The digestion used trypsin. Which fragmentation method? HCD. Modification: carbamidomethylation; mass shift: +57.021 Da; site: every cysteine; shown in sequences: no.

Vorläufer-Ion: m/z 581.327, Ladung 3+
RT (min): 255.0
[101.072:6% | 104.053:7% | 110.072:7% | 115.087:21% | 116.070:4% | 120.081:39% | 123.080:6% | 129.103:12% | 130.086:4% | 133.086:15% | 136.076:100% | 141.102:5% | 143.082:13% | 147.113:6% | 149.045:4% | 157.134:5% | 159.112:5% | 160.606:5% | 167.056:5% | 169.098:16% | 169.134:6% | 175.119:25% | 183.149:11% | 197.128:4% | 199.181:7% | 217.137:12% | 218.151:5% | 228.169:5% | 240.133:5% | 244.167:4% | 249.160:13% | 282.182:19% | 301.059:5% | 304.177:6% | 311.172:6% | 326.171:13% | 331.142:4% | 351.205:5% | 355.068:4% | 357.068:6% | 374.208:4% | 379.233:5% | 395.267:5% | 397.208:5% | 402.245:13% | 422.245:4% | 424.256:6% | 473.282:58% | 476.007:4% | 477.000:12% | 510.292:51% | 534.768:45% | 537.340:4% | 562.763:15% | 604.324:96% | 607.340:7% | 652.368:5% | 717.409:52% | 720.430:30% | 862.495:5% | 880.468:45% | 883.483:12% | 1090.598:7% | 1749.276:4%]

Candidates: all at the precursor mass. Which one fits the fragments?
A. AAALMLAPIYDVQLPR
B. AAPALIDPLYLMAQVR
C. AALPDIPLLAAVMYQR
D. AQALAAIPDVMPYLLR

AAPALIDPLYLMAQVR (B). b and y ions matched in the spectrum: 2 for A, 14 for B, 2 for C and 1 for D.

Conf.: 0.99
Fragment ions: imm. Q = 101.07, imm. M = 104.05, a(2) = 115.09, imm. Y = 136.08, int. AP-28 = 141.10, b(2) = 143.08, int. AP = 169.10, y(1) = 175.12, b(3) = 240.13, int. PAL = 282.18, b(4) = 311.17, int. IDP = 326.17, int. MAQ = 331.14, int. PLY = 374.21, int. PALI = 395.27, y(3) = 402.25, b(5) = 424.26, y(4) = 473.28, int. PALID = 510.29, b(6) = 537.34, y(5) = 604.32, b(7) = 652.37, y(6) = 717.41, b(9) = 862.50, y(7) = 880.47, y(9) = 1090.60